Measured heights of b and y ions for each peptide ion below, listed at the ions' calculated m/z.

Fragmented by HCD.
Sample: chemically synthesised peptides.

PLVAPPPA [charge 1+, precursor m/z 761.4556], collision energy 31
1) 187.1077 / 11 "y2"
2) 211.1441 / 7 "b2"
3) 284.1605 / 32 "y3"
4) 310.2125 / 8 "b3"
5) 381.2133 / 100 "y4"
6) 452.2504 / 5 "y5"
7) 478.3024 / 9 "b5"
8) 575.3552 / 2 "b6"

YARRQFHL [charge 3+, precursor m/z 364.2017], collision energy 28
1) 132.1019 / 30 "y1"
2) 235.1077 / 2 "b2"
3) 269.1608 / 6 "y2"
4) 274.1586 / 7 "b4++"
5) 338.1879 / 19 "b5++"
6) 391.2088 / 2 "b3"
7) 411.7221 / 28 "b6++"
8) 464.2672 / 7 "y7++"
9) 480.2516 / 100 "b7++"
10) 547.3099 / 2 "b4"
11) 822.4370 / 9 "b6"

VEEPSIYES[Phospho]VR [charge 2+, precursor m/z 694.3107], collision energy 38
1) 175.1190 / 48 "y1"
2) 229.1183 / 100 "b2"
3) 274.1874 / 37 "y2"
4) 733.2916 / 16 "y5"

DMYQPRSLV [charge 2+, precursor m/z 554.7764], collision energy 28
1) 118.0863 / 4 "y1"
2) 231.1703 / 1 "y2"
3) 247.0747 / 25 "b2"
4) 410.1380 / 11 "b3"
5) 431.7427 / 10 "y7++"
6) 474.3035 / 2 "y4"
7) 496.2369 / 1 "b8++"
8) 497.2629 / 1 "y8++"
9) 538.1966 / 3 "b4"
10) 571.3562 / 100 "y5"
11) 699.4148 / 29 "y6"
12) 791.3505 / 1 "b6"
13) 862.4781 / 33 "y7"
14) 878.3825 / 2 "b7"
15) 991.4666 / 3 "b8"

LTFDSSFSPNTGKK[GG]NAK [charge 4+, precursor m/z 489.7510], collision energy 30
1) 147.1128 / 5 "y1"
2) 215.1390 / 12 "b2"
3) 218.1499 / 2 "y2"
4) 332.1928 / 3 "y3"
5) 357.8683 / 14 "y9+++"
6) 380.2272 / 2 "y6++"
7) 386.8790 / 2 "y10+++"
8) 430.7511 / 4 "y7++"
9) 477.2344 / 7 "b4"
10) 487.7725 / 14 "y8++"
11) 536.2989 / 100 "y9++"
12) 564.2664 / 5 "b5"
13) 574.3307 / 5 "y4"
14) 579.8149 / 66 "y10++"
15) 651.2985 / 4 "b6"
16) 653.3491 / 19 "y11++"
17) 696.8651 / 5 "y12++"
18) 740.3812 / 6 "y13++"
19) 759.4471 / 8 "y6"
20) 797.8947 / 7 "y14++"
21) 860.4948 / 11 "y7"
22) 974.5378 / 7 "y8"
23) 1071.5906 / 4 "y9"

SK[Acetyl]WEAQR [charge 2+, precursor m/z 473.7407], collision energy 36
1) 175.1190 / 18 "y1"
2) 258.1448 / 21 "b2"
3) 303.1775 / 4 "y2"
4) 374.2146 / 26 "y3"
5) 444.2242 / 3 "b3"
6) 503.2572 / 32 "y4"
7) 689.3365 / 100 "y5"